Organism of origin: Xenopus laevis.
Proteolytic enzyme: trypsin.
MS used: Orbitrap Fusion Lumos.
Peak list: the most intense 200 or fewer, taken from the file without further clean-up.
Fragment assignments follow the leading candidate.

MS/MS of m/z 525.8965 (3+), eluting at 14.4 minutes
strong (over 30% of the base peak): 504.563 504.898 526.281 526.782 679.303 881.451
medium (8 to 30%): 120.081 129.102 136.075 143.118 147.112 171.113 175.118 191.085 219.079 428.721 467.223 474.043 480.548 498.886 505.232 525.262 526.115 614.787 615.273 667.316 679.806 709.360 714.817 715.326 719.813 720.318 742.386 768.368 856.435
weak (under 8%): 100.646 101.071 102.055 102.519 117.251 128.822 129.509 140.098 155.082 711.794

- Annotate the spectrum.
  y1 +R 175.118
y3 +YE 467.223
y5 +NK 709.360
y6 +F 856.435
y6(2+) 428.721
y9(2+) +DEQ 614.787
y10(2+) +E 679.303
y11(2+) +A 714.817
b2 +M[+15.9949]A 219.079
b2-CH4SO 155.082
a2 191.085
precursor-CH4SO(3+) 504.563
Q immonium 101.071
E immonium 102.055
F immonium 120.081
Y immonium 136.075
precursor-CH4SO(3+) isotope 504.898
precursor-CH4SO(3+) 2nd isotope 505.232
y10(2+) isotope 679.806

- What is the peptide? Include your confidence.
  M[+15.9949]AEDEQFNKYER
Confidence: 99%

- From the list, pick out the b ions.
  b2.

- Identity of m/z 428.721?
  What appears at m/z 428.721 is y6(2+), namely the last 6 residues (FNKYER), charge 2+.

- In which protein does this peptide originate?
  Nuclear pore complex protein (nup107.S, A0A8J0UTW4), residues 496 to 507 (not unique: other genes encoding it, 1).

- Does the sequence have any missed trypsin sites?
  Count: 1. Location: after K9.